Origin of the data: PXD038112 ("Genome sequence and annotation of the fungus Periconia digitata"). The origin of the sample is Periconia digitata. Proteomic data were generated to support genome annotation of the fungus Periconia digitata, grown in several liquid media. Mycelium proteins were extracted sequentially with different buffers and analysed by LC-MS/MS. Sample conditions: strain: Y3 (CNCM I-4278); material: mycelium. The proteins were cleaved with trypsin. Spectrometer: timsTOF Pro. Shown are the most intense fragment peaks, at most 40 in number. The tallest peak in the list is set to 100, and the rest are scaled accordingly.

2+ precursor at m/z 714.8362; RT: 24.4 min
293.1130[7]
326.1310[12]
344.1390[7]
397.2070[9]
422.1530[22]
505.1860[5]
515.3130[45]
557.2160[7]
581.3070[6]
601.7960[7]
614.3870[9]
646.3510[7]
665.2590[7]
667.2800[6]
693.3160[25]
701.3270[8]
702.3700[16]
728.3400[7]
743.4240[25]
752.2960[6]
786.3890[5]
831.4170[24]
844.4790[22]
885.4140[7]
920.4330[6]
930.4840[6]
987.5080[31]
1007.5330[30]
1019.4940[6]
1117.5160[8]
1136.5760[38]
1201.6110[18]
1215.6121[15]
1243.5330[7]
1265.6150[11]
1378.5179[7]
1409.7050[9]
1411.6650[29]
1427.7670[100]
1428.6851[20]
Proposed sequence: YEEYTEVPLGTK
Certainty: 99%
Mods: none
Molecular formula: C65H97N13O23
Calculated monoisotopic mass: 1427.6820 Da
Mass error: -16.9 ppm
Intensity explained: 36%
Cleavages seen: 7 of 11
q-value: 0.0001
Species: Periconia digitata
Precursor neutral mass: 1427.658 Da
Residues the ladder does not order: P8-K12
Fragment annotation:
515.3130 → y5+
1136.5760 → y10+
1007.5330 → y9+
743.4240 → y7+
422.1530 → b3+
844.4790 → y8+
1428.6851 → p+
1265.6150 → y11+
614.3870 → y6+
293.1130 → b2+
Probable second peptide in the scan: EVDVGVEGGAEALGK (2+), giving y8+ 702.3700, b7+ 728.3400, y9+ 831.4170, y10+ 930.4840, y11+ 987.5080